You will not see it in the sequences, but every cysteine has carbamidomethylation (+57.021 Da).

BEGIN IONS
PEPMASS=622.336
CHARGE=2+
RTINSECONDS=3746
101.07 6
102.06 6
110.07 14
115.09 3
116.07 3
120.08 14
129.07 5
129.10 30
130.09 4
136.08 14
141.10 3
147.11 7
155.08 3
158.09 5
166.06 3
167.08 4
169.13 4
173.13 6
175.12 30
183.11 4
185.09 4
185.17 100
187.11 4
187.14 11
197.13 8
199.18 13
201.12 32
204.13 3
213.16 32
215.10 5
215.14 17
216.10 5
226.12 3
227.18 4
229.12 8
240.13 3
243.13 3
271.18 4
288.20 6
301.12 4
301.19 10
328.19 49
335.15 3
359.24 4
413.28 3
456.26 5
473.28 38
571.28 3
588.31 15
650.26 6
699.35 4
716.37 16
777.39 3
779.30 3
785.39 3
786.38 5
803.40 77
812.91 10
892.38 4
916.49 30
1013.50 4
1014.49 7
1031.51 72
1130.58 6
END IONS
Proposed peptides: {"LVDISQDNALR": "99%"}
PTMs: none
Chemical formula: C52H90N16O19
Monoisotopic mass: 1242.6568 Da
Bond coverage: 10 of 10
Source protein: SH3 domain-binding glutamic acid-rich-like protein 3 (SH3BGRL3, Q9H299)
Protein's organism: Homo sapiens
Interpreted peaks: 101.07 -> Imm-Q; 158.09 -> y1-NH3; 173.13 -> int. IS-CO; 175.12 -> y1; 183.11 -> int. IS-H2O; 185.17 -> a2; 187.11 -> int. VD-CO; 201.12 -> int. IS; 213.16 -> b2; 215.10 -> int. VD; 216.10 -> int. SQ; 229.12 -> int. DI; 271.18 -> y2-NH3; 288.20 -> y2; 301.12 -> int. DNA; 328.19 -> b3; 359.24 -> y3; 456.26 -> y4-NH3; 473.28 -> y4; 571.28 -> y5-NH3; 588.31 -> y5; 699.35 -> y6-NH3; 716.37 -> y6; 785.39 -> y7-H2O; 786.38 -> y7-NH3; 803.40 -> y7; 916.49 -> y8; 1013.50 -> y9-H2O; 1014.49 -> y9-NH3; 1031.51 -> y9; 1130.58 -> y10

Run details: Sampled organism(s): Homo sapiens. Conditions of this sample: material: peripheral blood mononuclear cells; treatment: inflammatory stimulation plus dexamethasone; extract: cytoplasmic proteins. Ions fragmented via HCD.